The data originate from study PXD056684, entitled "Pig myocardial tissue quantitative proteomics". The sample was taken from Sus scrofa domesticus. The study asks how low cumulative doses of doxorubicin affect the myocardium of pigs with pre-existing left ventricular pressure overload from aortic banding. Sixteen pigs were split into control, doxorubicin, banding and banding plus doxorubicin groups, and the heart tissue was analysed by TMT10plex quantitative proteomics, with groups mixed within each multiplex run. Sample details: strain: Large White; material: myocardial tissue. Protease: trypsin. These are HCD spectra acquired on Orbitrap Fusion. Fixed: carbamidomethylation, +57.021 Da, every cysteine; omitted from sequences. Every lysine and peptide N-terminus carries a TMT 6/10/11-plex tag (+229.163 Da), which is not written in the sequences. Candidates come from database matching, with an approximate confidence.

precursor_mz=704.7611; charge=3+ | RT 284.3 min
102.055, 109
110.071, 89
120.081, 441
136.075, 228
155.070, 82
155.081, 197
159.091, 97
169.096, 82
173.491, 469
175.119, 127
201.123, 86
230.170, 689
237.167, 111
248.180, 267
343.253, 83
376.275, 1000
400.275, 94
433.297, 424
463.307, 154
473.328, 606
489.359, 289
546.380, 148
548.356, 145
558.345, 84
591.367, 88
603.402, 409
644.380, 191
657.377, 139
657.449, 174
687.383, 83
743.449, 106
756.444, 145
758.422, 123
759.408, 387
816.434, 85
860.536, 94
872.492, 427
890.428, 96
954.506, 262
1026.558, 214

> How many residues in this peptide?
Residue count: 17.

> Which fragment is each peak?
376.275 y1+ +K
433.297 y2+ +G
546.380 y3+ +L
603.402 y4+ +G
860.536 y7+ +GSL
644.380 b4+
759.408 b5+ +D
872.492 b6+ +L
1026.558 b8+ +PG
230.170 tag ion

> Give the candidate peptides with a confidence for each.
1. AITQ(+0.98)DLPGLLGSLGLGK [probable]

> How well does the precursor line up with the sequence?
Theoretical m/z 704.7609; mass error +0.3 ppm.

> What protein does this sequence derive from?
Sarcalumenin (SRL, F1RK48), residues 765 to 781 (other genes whose proteins hold it: 1).

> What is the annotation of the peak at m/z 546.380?
m/z 546.380, ion y3+, the last 3 residues (LGK), charge 1+.